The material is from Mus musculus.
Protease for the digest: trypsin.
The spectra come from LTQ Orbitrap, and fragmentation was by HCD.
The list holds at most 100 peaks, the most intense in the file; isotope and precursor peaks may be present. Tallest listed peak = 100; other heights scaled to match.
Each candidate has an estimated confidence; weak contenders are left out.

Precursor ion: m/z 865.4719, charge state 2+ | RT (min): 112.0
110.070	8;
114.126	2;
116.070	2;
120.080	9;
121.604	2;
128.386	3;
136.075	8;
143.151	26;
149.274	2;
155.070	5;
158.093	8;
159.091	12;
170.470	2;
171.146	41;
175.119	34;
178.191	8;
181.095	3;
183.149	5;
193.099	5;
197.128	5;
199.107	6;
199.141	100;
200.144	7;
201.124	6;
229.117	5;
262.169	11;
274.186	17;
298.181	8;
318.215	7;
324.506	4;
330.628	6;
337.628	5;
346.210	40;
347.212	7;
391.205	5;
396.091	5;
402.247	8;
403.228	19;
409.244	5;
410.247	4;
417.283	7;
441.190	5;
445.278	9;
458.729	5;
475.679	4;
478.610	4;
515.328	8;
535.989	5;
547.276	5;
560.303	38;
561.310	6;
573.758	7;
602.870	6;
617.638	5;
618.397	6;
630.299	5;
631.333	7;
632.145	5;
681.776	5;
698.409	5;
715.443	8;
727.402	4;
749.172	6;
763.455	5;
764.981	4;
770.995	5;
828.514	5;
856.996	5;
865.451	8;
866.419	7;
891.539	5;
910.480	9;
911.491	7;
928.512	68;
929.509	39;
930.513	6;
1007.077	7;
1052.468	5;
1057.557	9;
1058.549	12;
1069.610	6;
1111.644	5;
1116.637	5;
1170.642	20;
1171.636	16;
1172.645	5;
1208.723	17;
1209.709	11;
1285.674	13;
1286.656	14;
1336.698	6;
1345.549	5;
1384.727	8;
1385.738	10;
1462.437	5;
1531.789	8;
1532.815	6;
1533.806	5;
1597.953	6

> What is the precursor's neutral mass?
1728.929 Da, calculated as (m/z − 1.00728) × 2.

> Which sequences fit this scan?
(me2)-AVFVDLEPTVIDEVR 90%

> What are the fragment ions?
120.080 = Imm-F | 158.093 = y1-17 | 171.146 = a2 | 175.119 = y1 | 181.095 = internal PT-18 | 199.107 = internal PT | 199.141 = b2 | 200.144 = b2 isotope | 201.124 = internal TV | 229.117 = internal DL | 274.186 = y2 | 318.215 = a3 | 346.210 = b3 | 347.212 = b3 isotope | 403.228 = y3 | 417.283 = a4 | 445.278 = b4 | 560.303 = b5 | 561.310 = b5 isotope | 631.333 = y5 | 910.480 = y8-18 | 911.491 = y8-18 isotope | 928.512 = y8 | 929.509 = y8 isotope | 930.513 = y8 2nd isotope | 1057.557 = y9 | 1170.642 = y10 | 1171.636 = y10 isotope | 1172.645 = y10 2nd isotope | 1285.674 = y11 | 1384.727 = y12 | 1385.738 = y12 isotope | 1531.789 = y13

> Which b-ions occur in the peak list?
b2, b3, b4 and b5.